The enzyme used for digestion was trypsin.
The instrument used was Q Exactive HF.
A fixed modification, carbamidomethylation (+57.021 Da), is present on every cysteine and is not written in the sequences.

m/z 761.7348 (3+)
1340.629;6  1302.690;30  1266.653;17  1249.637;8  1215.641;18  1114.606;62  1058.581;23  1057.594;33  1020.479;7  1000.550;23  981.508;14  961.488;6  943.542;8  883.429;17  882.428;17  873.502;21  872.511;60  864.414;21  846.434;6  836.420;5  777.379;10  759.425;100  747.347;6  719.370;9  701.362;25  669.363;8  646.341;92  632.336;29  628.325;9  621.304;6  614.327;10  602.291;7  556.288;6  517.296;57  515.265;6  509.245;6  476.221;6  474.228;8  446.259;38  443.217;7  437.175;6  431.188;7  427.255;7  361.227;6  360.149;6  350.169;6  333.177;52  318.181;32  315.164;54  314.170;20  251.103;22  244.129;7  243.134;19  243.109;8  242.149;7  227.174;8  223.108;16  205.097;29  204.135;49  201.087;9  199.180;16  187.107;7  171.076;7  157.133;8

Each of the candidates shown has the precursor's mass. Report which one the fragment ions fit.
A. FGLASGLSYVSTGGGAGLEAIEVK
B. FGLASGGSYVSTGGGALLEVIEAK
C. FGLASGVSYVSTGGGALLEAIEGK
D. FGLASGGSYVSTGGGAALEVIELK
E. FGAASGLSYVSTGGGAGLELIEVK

Choice C (FGLASGVSYVSTGGGALLEAIEGK).

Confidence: 99%
Interpreted peaks: y(7) (759.425), y(6) (646.341), y(12) (1114.606), y(8) (872.511), y(5) (517.296), y(3)-H2O (315.164), y(3) (333.177), y(2) (204.135), y(4) (446.259), y(11) (1057.594), b(3) (318.181), y(14) (1302.690), b(2) (205.097), b(7) (632.336), b(8)-H2O (701.362), y(10) (1000.550), int(SY) (251.103), b(9)-H2O (864.414), int(LEA) (314.170), int(LE) (243.134), y(13) (1215.641), b(9) isotope (883.429), b(9) (882.428), int(LL-CO) (199.180), int(SY-CO) (223.108), b(10) (981.508), b(7)-H2O (614.327), b(8) (719.370), y(6)-H2O (628.325), int(EA) (201.087), y(9) (943.542), int(LL) (227.174), int(GGGA) (243.109), int(EAIE) (443.217), int(GLA) (242.149), int(SGV) (244.129), int(ALLE) (427.255), y(2)-NH3 (187.107), int(VSY) (350.169), b(6)-H2O (515.265), b(15) (1340.629)